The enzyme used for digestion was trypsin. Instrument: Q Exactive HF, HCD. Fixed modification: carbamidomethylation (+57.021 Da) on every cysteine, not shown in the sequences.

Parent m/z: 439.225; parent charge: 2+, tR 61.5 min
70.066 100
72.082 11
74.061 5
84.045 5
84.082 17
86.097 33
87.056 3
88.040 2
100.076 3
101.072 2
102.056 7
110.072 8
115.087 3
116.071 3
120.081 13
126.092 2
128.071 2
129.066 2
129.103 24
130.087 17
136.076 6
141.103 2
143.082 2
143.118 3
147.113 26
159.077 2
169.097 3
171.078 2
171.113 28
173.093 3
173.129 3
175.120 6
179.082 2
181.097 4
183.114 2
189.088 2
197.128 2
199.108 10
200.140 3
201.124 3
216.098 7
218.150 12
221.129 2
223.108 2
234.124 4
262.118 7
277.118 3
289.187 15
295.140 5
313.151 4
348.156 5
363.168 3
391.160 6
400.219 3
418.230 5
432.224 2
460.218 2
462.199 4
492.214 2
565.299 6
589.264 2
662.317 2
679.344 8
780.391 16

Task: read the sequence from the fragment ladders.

The precursor, m/z 439.225 with charge state 2+, has neutral mass 876.435 Da.

Beginning at water plus a proton (19.018), read the y ions from the C-terminus:
y1 147.113: +128.095 = K
y2 218.150: +71.037 = A
y3 289.187: +71.037 = A
y4 418.230: +129.043 = E
y5 565.299: +147.069 = F
y6 679.344: +114.045 = N
y7 780.391: +101.047 = T
Going from the last y ion to the whole peptide (MH+): 97.05 = P

Here is the b series, read from the N-terminus and starting from a proton (1.007):
b2 199.108: +198.101 = a gap that fits P + T (order open)
b3 313.151: +114.043 = N
b4 460.218: +147.067 = F
b5 589.264: +129.046 = E
Whole peptide (MH+, less water) minus the last b ion: 270.17 = a stretch that the mass alone does not identify

So the match is PTNFEAAK, and its mass works out to 876.434 Da.

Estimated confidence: 99%
Peaks accounted for: y1 = 147.113, y2 = 218.150, y3 = 289.187, y4 = 418.230, y5 = 565.299, y6 = 679.344, y7 = 780.391, b2 = 199.108, b3 = 313.151, b4 = 460.218, b5 = 589.264, y1-18 = 129.103, y1-17 = 130.087, y2-18 = 200.140, y2-17 = 201.124, y4-18 = 400.219, y6-17 = 662.317, b2-18 = 181.097, b3-18 = 295.140, a2 = 171.113, a4 = 432.224, internal AA-28 = 115.087, internal AA = 143.082, internal TN = 216.098, internal NF-28 = 234.124, internal NF = 262.118, internal FE = 277.118, internal FEA = 348.156, internal TNF = 363.168, internal NFE = 391.160, internal NFEA = 462.199, immonium P = 70.066, immonium T = 74.061, immonium E-18 = 84.045, immonium K-17 = 84.082, immonium N = 87.056, immonium E = 102.056, immonium F = 120.081